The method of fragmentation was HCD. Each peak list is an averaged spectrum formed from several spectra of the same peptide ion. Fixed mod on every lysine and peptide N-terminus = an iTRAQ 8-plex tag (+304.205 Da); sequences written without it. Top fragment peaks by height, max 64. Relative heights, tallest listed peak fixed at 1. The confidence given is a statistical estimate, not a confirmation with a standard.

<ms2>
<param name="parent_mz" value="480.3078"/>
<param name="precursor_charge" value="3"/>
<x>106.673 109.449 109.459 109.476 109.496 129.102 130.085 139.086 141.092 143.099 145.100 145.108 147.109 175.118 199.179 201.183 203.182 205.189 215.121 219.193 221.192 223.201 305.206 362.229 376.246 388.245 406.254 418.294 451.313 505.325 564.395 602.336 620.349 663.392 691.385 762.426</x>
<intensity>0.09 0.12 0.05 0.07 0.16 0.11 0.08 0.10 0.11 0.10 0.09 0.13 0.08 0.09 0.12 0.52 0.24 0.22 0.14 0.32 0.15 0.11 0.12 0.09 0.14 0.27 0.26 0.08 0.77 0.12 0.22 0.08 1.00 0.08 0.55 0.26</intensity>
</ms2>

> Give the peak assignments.
whole tag 305.206 | b1 406.254 | y1 451.313 | b2 505.325 | y2 564.395 | b3-H2O 602.336 | b3 620.349 | a4 663.392 | b4 691.385 | b5 762.426

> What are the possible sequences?
* TVDAALIK, 0.99

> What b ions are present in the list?
b1, b2, b3, b4 and b5.

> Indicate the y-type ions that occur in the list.
y1 and y2.